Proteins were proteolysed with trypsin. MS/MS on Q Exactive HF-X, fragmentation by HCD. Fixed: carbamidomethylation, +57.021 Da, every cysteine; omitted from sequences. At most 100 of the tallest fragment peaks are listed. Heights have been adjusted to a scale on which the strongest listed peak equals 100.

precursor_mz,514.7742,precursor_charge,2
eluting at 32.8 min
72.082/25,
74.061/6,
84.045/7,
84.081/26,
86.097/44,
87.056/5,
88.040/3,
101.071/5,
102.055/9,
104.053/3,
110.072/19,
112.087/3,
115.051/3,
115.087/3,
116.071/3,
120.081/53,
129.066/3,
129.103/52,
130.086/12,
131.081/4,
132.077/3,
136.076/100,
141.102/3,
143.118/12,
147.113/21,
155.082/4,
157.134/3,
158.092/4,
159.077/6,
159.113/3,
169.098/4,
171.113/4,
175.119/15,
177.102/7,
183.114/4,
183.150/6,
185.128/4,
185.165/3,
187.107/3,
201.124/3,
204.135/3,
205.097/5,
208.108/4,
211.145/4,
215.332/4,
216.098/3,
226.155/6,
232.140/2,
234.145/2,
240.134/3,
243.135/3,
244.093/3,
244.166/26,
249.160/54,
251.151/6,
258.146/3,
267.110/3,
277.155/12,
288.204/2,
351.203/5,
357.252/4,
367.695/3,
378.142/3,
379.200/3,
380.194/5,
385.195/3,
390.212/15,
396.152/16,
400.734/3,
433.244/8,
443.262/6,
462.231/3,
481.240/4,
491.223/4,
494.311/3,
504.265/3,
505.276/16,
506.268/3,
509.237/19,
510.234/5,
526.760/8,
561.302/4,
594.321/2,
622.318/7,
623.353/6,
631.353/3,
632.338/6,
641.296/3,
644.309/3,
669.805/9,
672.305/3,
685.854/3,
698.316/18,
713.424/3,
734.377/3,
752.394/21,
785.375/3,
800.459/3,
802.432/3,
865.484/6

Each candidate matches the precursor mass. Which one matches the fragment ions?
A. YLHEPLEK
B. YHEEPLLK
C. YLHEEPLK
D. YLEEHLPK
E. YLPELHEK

Answer: D
Tally of matched b and y ions: 5 for A, 3 for B, 7 for C, 11 for D and 5 for E.

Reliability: 99%
Assignments:
  147.113 y1
  244.166 y2
  357.252 y3
  494.311 y4
  623.353 y5
  752.394 y6
  865.484 y7
  433.244 y7^2
  277.155 b2
  672.305 b5
  785.375 b6
  129.103 y1-18
  130.086 y1-17
  226.155 y2-18
  734.377 y6-18
  367.695 y6-18^2
  249.160 a2
  644.309 a5
  506.268 parent-17^2
  378.142 internal EEH-18
  380.194 internal EHL
  396.152 internal EEH
  509.237 internal LEEH
  84.045 Imm-E-18
  84.081 Imm-K-17
  86.097 Imm-L/I
  102.055 Imm-E
  110.072 Imm-H
  136.076 Imm-Y